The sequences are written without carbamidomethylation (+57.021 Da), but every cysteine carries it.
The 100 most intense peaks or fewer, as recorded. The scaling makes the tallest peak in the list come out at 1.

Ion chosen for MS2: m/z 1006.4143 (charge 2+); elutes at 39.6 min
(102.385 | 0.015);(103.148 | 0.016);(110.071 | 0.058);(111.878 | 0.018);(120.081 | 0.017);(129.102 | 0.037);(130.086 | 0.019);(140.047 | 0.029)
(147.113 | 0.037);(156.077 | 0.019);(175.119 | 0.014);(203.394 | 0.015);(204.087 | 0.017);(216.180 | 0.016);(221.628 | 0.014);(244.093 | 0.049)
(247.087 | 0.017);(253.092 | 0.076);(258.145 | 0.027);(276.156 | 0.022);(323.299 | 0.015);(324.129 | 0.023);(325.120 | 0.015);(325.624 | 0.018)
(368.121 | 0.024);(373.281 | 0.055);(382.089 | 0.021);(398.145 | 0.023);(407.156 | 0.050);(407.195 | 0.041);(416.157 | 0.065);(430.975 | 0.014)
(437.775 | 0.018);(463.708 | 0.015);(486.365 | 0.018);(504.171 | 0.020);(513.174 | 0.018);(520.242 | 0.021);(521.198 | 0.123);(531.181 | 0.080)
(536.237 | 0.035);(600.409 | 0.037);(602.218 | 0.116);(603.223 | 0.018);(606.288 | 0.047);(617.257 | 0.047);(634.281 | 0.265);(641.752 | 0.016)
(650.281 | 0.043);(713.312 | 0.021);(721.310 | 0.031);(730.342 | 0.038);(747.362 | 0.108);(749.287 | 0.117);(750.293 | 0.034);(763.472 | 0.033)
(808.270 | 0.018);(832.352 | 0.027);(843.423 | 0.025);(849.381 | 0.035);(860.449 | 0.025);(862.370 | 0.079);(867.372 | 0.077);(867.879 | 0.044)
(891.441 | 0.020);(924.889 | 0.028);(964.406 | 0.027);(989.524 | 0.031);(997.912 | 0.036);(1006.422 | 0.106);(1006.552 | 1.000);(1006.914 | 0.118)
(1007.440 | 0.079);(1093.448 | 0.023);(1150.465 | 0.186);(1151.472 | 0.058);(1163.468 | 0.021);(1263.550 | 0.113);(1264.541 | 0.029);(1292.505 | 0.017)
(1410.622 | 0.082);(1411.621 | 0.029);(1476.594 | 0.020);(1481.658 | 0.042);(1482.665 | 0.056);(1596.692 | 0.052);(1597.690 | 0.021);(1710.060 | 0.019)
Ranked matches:
- YDHDAFLGEDQANEMEK, probability 90%
Molecular formula: C85H122N22O33S; Calculated mass: 2010.8265 Da; Share of listed intensity explained: 46%; Bond coverage: 16 of 16; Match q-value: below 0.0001; From protein: Reticulocalbin-3 (LOC116295890, A0A6P8HTJ0)
Annotated peaks:
ion	m/z
imm H	110.071
imm F	120.081
y1-H2O+	129.102
y1-NH3+	130.086
y1+	147.113
internal-DQ	244.093
internal-DH	253.092
y2-H2O+	258.145
y2+	276.156
internal-HDA	324.129
internal-DHD	368.121
b3-H2O+	398.145
y3+	407.195
b3+	416.157
b4-H2O+	513.174
b4+	531.181
y4+	536.237
b5+	602.218
b5+ iso1	603.223
y5+	650.281
y6+	721.310
b6+	749.287
b6+ iso1	750.293
y7-NH3+	832.352
y7+	849.381
b7+	862.370
y15++	867.372
y15++ iso1	867.879
y16++	924.889
y8+	964.406
precursor-NH3++	997.912
precursor++	1006.422
y9+	1093.448
y10+	1150.465
y10+ iso1	1151.472
b10+	1163.468
y11+	1263.550
y12+	1410.622
y12+ iso1	1411.621
b13+	1476.594
y13+	1481.658
y13+ iso1	1482.665
y14+	1596.692
y14+ iso1	1597.690

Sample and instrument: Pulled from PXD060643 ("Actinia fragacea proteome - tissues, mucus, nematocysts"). The specimen is from Actinia fragacea. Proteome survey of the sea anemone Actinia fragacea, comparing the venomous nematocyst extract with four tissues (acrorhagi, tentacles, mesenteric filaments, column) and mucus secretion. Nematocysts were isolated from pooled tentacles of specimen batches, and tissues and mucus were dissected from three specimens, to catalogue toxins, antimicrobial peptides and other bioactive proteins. Sample conditions: material: nematocysts; extract: SDT buffer protein extract, trypsin digest. Protease for the digest: trypsin. Acquired on Q Exactive HF.